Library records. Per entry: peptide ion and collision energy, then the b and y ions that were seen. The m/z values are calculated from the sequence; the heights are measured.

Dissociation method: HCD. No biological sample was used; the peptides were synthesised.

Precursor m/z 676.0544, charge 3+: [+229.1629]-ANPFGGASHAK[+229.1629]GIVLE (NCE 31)
148.060	4	y1
261.145	9	y2
301.207	6	b1
415.250	19	b2
534.775	28	b9 2+
548.340	15	y8 2+
570.293	23	b10 2+
591.856	6	y9 2+
627.374	100	y10 2+
684.396	2	y12 2+
716.393	2	b5
748.922	4	b11 2+
773.414	6	b6
777.433	4	b12 2+
806.456	4	y14 2+
833.975	6	b13 2+
844.451	9	b7
883.509	4	b14 2+
887.576	9	y6
931.484	13	b8
958.613	11	y7

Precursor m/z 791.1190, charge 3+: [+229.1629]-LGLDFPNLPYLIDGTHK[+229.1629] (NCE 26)
336.206	50	y4 2+
376.276	25	y1
393.719	25	y5 2+
513.335	25	y2
628.387	25	b4
636.861	100	y9 2+
671.404	50	y4
775.455	50	b5
786.431	75	y5
872.485	25	y13 2+
899.515	50	y6
986.551	50	b7
1099.635	100	b8
1272.715	50	y9

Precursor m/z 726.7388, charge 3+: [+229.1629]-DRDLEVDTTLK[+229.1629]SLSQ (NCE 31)
147.076	15	y1
234.108	27	y2
251.153	1	b2 2+
308.666	22	b3 2+
345.197	3	b1
347.193	2	y3
365.208	2	b4 2+
429.730	19	b5 2+
434.225	4	y4
479.264	8	b6 2+
536.777	100	b7 2+
587.301	13	b8 2+
611.348	43	y9 2+
616.325	3	b3
637.825	15	b9 2+
694.367	10	b10 2+
791.482	17	y5
858.452	3	b5
872.996	20	b11 2+
904.567	9	y6
916.512	10	b12 2+
917.510	4	y14 2+
957.520	2	b6
973.054	10	b13 2+
1005.614	5	y7
1016.570	7	b14 2+
1072.547	4	b7
1106.662	17	y8
1221.689	3	y9
1320.757	1	y10
1562.884	2	y12

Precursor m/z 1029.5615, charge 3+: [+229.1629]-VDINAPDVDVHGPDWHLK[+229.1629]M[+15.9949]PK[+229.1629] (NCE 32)
329.239	24	b1
376.276	18	y1
444.266	100	b2
473.328	61	y2
545.857	1	y5 2+
557.350	31	b3
614.386	3	y6 2+
620.364	6	y3
671.393	61	b4
702.870	8	b11 2+
707.426	7	y7 2+
731.380	8	b12 2+
742.430	69	b5
764.939	1	y8 2+
779.907	2	b13 2+
813.466	4	y9 2+
837.420	14	b14 2+
839.482	2	b6
841.976	7	y10 2+
910.506	5	y11 2+
930.460	4	b15 2+
954.509	37	b7
960.040	5	y12 2+
977.622	4	y4
998.989	7	b16 2+
1053.578	8	b8
1055.531	4	b17 2+
1090.706	3	y5
1168.605	68	b9
1173.127	3	y16 2+
1227.765	2	y6
1234.160	9	b18 2+
1267.673	26	b10
1307.678	1	b19 2+
1404.732	15	b11
1413.844	3	y7
1461.754	8	b12
1673.833	6	b14

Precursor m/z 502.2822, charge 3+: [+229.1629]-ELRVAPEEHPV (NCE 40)
215.139	100	y2
314.703	7	b3 2+
352.198	1	y3
359.213	7	b1
364.237	1	b4 2+
399.755	7	b5 2+
448.282	3	b6 2+
472.297	2	b2
512.803	31	b7 2+
577.324	46	b8 2+
628.398	2	b3
645.854	9	b9 2+
798.503	2	b5
1024.599	6	b7
1153.641	9	b8

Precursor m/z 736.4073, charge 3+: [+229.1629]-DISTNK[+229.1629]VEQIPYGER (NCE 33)
175.119	38	y1
345.197	33	b1
361.183	4	y3
458.281	13	b2
524.246	2	y4
559.335	21	b6 2+
608.869	18	b7 2+
621.299	47	y5
646.361	6	b4
673.390	38	b8 2+
724.409	10	y10 2+
734.383	10	y6
737.419	100	b9 2+
760.404	7	b5
781.430	6	y11 2+
793.961	49	b10 2+
831.954	6	y12 2+
862.442	14	y7
875.470	14	y13 2+
924.019	5	b12 2+
932.012	18	y14 2+
952.530	2	b13 2+
991.484	18	y8
1017.051	23	b14 2+
1090.553	10	y9

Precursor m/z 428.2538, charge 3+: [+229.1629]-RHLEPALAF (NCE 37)
166.086	73	y1
237.123	9	y2
262.169	4	b2 2+
318.711	7	b3 2+
383.232	44	b4 2+
386.271	6	b1
431.758	76	b5 2+
467.277	100	b6 2+
523.330	7	b2
523.819	20	b7 2+
559.338	4	b8 2+
636.414	3	b3
765.457	18	b4
862.510	2	b5
933.547	23	b6

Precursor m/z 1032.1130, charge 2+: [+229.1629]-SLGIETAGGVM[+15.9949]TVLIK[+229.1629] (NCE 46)
317.202	78	b1
376.276	67	y1
430.286	39	b2
487.308	100	b3
489.360	30	y2
600.392	39	b4
602.444	19	y3
701.512	13	y4
729.434	38	b5
830.482	17	b6
901.519	9	b7
958.541	9	b8
1015.562	20	b9
1114.631	5	b10